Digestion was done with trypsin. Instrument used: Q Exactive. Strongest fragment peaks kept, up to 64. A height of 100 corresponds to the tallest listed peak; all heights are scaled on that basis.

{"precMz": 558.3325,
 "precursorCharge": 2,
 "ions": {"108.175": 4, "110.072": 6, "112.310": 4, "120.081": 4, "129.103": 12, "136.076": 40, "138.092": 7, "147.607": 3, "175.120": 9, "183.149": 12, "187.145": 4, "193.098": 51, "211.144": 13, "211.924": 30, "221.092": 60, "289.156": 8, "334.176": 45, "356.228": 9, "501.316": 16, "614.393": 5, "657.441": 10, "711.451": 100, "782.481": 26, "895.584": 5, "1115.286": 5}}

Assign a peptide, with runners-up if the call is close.
GYLAPLVLNR
P(correct): 99%

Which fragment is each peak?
{"136.076": "imm Y", "175.120": "y1+", "183.149": "internal-PL-CO", "193.098": "a2+", "211.144": "internal-PL", "221.092": "b2+", "289.156": "y2+", "334.176": "b3+", "356.228": "y6++", "501.316": "y4+", "614.393": "y5+", "711.451": "y6+", "782.481": "y7+", "895.584": "y8+"}

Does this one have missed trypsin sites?
Count: 0.

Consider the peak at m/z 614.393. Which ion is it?
m/z 614.393 is labelled y5+, which refers to the last 5 residues (LVLNR), charge 1+.

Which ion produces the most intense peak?
At m/z 711.451 the ion is y6+, which denotes the last 6 residues (PLVLNR), charge 1+.

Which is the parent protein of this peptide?
Fructosamine deglycase FrlB (frlB, O32157), residues 291 to 300.